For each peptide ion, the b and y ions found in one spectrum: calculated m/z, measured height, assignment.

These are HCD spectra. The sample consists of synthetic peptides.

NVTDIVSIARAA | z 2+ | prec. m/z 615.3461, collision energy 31
214.1186 25 b_2
315.1663 6 b_3
317.1932 3 y_3
388.2303 12 y_4
430.1932 17 b_4
501.3144 8 y_5
543.2773 6 b_5
588.3464 42 y_6
642.3457 2 b_6
687.4148 56 y_7
800.4988 24 y_8
915.5258 32 y_9
1016.5735 100 y_10

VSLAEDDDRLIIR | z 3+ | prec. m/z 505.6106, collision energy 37
175.1190 44 y_1
187.1077 21 b_2
288.2030 8 y_2
300.1918 1 b_3
335.7398 44 y_5^2
393.2532 65 y_6^2
401.2871 7 y_3
450.7667 34 y_7^2
508.2802 21 y_8^2
514.3712 10 y_4
572.8015 26 y_9^2
608.3200 93 y_10^2
664.8621 71 y_11^2
670.4722 3 y_5
708.3781 100 y_12^2

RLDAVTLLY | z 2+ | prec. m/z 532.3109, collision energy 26
182.0812 32 y_1
295.1652 22 y_2
328.6899 4 b_6^2
385.2320 11 b_7^2
441.7740 5 b_8^2
555.3250 7 b_5
656.3726 27 b_6
769.4567 100 b_7
882.5407 45 b_8

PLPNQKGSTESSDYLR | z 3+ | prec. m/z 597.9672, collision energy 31
175.1190 10 y_1
211.1441 25 b_2
288.2030 3 y_2
451.2664 14 y_3
566.2933 5 y_4
621.8017 8 y_11^2
653.3253 9 y_5
685.8309 7 y_12^2
740.3574 20 y_6
742.8524 16 y_13^2
791.3788 100 y_14^2
847.9208 6 y_15^2
869.4000 7 y_7
970.4476 7 y_8
1057.4796 6 y_9
1114.5011 34 y_10
1242.5961 11 y_11
1370.6547 2 y_12

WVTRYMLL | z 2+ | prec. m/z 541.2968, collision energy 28
132.1019 24 y_1
245.1860 20 y_2
286.1550 16 b_2
419.2074 9 b_6^2
475.7495 12 b_7^2
543.3038 6 b_4
706.3671 7 b_5
796.4386 100 y_6
837.4076 67 b_6
895.5070 28 y_7
950.4917 47 b_7

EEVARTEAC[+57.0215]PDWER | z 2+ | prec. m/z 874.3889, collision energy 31
175.1190 42 y_1
259.0925 10 b_2
304.1616 6 y_2
358.1609 5 b_3
490.2408 100 y_3
585.2991 5 b_5
695.8121 5 y_11^2
702.3206 13 y_5
745.3463 46 y_12^2
809.8676 36 y_13^2
815.3893 12 b_7
862.3512 8 y_6
886.4265 10 b_8
933.3883 24 y_7
1046.4572 12 b_9
1062.4309 9 y_8
1163.4786 19 y_9
1258.5369 82 b_11
1444.6162 5 b_12
1573.6587 21 b_13

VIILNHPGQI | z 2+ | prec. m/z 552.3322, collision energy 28
132.1019 3 y_1
213.1598 49 b_2
326.2438 11 b_3
414.2347 19 y_4
439.3279 1 b_4
446.2560 8 y_8^2
502.7980 2 y_9^2
551.2936 7 y_5
665.3365 20 y_6
690.4297 2 b_6
778.4206 40 y_7
891.5047 100 y_8
972.5625 2 b_9
1004.5887 7 y_9